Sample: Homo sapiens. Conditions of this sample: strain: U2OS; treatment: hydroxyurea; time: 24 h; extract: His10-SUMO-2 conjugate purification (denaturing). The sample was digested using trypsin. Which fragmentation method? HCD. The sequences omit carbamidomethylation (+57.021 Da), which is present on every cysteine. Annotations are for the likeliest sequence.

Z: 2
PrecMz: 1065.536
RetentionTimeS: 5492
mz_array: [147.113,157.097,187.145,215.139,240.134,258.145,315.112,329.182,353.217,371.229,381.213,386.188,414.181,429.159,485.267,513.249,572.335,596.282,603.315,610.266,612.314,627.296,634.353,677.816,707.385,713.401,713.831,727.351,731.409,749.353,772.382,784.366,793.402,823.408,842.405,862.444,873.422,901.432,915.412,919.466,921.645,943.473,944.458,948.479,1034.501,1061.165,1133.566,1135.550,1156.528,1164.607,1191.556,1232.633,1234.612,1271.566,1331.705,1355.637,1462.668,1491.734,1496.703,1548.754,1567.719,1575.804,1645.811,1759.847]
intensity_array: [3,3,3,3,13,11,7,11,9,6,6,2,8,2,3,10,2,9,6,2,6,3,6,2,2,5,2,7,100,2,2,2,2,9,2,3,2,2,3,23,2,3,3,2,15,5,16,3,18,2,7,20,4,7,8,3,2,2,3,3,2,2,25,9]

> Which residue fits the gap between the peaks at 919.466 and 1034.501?
With a residue mass of 115.027, aspartate (D) matches the gap of 115.035.

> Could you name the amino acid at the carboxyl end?
K (lysine).

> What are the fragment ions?
y1 +K 147.11
y3 +SF 381.21
y6 +PGV 634.35
y7 +P 731.41
y8 +M 862.44
y9 +G 919.47
y10 +D 1034.50
y11 +V 1133.57
y12 +V 1232.63
y13 +V 1331.71
y14 +C 1491.73
y15 +G 1548.75
y16 +P 1645.81
y16 2+ 823.41
y17 +N 1759.85
b1 +[Carbamyl]-I 157.10
b2 +T 258.15
b3 +I 371.23
b4 +N 485.27
y7-H2O 713.40
b2-H2O 240.13
b3-H2O 353.22
TI-CO internal 187.15
TI internal 215.14
PGC internal 315.11
TIN internal 329.18
PGCV internal 414.18
PGCVV internal 513.25
PGCVVV internal 612.31

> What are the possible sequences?
#1 [Carbamyl]-ITINPGCVVVDGMPPGVSFK (90%)

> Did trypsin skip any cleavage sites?
None.

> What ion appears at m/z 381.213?
m/z 381.213 corresponds to y3, i.e. the last 3 residues (SFK), charge 1+.

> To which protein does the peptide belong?
General transcription factor II-I (GTF2I, P78347), residues 897 to 916.